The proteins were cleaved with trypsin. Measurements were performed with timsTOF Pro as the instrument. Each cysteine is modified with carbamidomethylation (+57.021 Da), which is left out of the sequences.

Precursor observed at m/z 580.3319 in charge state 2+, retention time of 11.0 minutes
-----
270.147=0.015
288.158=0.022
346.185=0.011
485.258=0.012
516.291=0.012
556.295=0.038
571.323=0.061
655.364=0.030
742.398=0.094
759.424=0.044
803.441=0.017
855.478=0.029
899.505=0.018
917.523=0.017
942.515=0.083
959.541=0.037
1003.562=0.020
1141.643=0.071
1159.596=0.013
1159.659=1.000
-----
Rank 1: SISISVARGGGR - very likely, 90%
PTMs: none
Chemical formula: C47H86N18O16
Theoretical neutral mass: 1158.6469 Da
Precursor mass error: +2.0 ppm
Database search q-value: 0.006
Protein match: Keratin, type II cytoskeletal 1 (KRT1, P04264)
Residues: 75-86
Organism: Homo sapiens
Observed mass: 1158.649 Da
Residues the ladder does not order: S1-I2, S5-R8, G9-R12
Marked peaks: 270.15 is b3-H2O; 288.16 is b3; 346.19 is y4; 485.26 is y5-NH3; 556.30 is y6-NH3; 571.32 is p-H2O++; 655.36 is y7-NH3; 742.40 is y8-NH3; 759.42 is y8; 855.48 is y9-NH3; 942.52 is y10-NH3; 959.54 is y10; 1159.66 is p